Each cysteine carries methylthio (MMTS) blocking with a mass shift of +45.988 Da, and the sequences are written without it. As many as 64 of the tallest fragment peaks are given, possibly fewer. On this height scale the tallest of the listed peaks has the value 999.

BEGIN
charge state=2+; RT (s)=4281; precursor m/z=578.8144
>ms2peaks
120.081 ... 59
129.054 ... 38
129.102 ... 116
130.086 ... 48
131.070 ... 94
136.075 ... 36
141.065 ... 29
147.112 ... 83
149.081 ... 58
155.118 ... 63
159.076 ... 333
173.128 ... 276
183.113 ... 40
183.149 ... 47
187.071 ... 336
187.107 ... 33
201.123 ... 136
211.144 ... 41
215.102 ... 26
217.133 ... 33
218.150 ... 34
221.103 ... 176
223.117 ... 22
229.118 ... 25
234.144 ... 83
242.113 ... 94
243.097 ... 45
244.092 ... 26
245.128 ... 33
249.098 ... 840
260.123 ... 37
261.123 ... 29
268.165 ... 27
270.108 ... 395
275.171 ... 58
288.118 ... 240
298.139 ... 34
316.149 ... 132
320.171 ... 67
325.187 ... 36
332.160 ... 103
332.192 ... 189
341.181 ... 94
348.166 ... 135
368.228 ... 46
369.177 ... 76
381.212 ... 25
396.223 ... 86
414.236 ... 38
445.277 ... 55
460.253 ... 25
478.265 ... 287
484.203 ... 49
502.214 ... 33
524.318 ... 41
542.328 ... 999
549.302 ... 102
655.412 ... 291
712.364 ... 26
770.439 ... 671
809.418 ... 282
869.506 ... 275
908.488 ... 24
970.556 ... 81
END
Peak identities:
542.328 → y6
770.439 → y8
270.108 → b3-H2O
187.071 → b2
159.076 → a2
655.412 → y7
869.506 → y9
288.118 → b3
332.192 → y4
201.123 → y2-NH3
316.149 → internal-TVD
129.102 → y1-H2O
396.223 → internal-PLGGA
147.112 → y1
970.556 → y10
369.177 → b4-H2O
275.171 → y3
445.277 → y5
484.203 → b5-H2O
130.086 → y1-NH3
183.149 → internal-IP-CO
211.144 → internal-IP
260.123 → a3
325.187 → internal-PLGG
298.139 → internal-TVD-H2O
218.150 → y2
502.214 → b5
187.107 → internal-VD-CO
268.165 → internal-PLG
215.102 → internal-VD
229.118 → internal-DI
Sequence: DATVDIPLGGAK - 99%
Modifications: none | Monoisotopic mass: 1155.6136 Da | Mass error: +0.6 ppm | Explained intensity: 60% | Bonds covered: 10 of 11 | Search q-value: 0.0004 | Species: Marchantia polymorpha | Cleavage: one end was not made by the enzyme | Order not shown by the fragments: D1-A2

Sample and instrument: The sample material stems from Marchantia polymorpha. Protease for the digest: trypsin. Spectra were acquired by HCD fragmentation; the instrument was Orbitrap Exploris 480.